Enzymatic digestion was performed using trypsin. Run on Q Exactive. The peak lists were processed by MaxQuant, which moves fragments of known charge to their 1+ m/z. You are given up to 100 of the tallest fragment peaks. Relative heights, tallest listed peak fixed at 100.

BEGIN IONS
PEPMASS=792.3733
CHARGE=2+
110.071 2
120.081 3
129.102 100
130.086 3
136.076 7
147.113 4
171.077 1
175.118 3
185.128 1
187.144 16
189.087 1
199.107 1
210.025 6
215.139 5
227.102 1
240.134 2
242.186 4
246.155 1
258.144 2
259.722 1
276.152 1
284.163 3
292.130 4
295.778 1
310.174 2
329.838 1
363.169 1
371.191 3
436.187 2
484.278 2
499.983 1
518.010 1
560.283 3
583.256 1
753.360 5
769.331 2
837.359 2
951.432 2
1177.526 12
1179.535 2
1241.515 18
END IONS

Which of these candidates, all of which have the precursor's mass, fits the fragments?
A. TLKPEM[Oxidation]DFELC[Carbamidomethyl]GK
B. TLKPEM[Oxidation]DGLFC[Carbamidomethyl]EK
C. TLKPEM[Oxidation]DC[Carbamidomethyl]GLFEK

Select B (TLKPEM[Oxidation]DGLFC[Carbamidomethyl]EK).

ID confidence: 0.99
Peak annotations:
* 120.081 = imm(F)
* 129.102 = y1-H2O
* 130.086 = y1-NH3
* 147.113 = y1
* 187.144 = a2
* 215.139 = b2
* 258.144 = y2-H2O
* 276.152 = y2
* 436.187 = y3
* 583.256 = y4
* 753.360 = y6
* 1177.526 = y10-CH4SO
* 1241.515 = y10